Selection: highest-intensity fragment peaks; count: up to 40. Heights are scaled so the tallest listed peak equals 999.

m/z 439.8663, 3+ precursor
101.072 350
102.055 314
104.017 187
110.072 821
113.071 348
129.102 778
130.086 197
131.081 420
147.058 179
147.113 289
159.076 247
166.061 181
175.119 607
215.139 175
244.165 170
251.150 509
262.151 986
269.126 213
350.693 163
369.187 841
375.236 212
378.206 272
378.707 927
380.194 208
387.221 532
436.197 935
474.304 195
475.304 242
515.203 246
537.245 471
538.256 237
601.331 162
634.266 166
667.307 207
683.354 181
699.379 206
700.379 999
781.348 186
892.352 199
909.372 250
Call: GTLHEENTC[+71.0371]SR (confidence 0.90)
PTMs: propionamide on C9 | Elemental formula: C51H84N18O21S | Theoretical neutral mass: 1316.5779 Da | Explained intensity: 49% | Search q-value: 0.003 | Protein's organism: Mus musculus
Ion assignments:
- imm. E, 102.055
- imm. H, 110.072
- a2, 131.081
- b2, 159.076
- y1, 175.119
- TL internal, 215.139
- a3, 244.165
- LH internal, 251.150
- y2, 262.151
- y4++, 269.126
- LHE internal, 380.194
- y3, 436.197
- y8-NH3++, 515.203
- y4, 537.245
- y5-NH3, 634.266
- b6, 667.307
- b7, 781.348
- y7-NH3, 892.352
- y7, 909.372

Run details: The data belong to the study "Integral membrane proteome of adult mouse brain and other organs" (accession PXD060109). The sample derives from Mus musculus. The sample: genotype: wild type; material: lung; extract: integral membrane fraction (carbonate-extracted); time: adult. Cleaved with trypsin.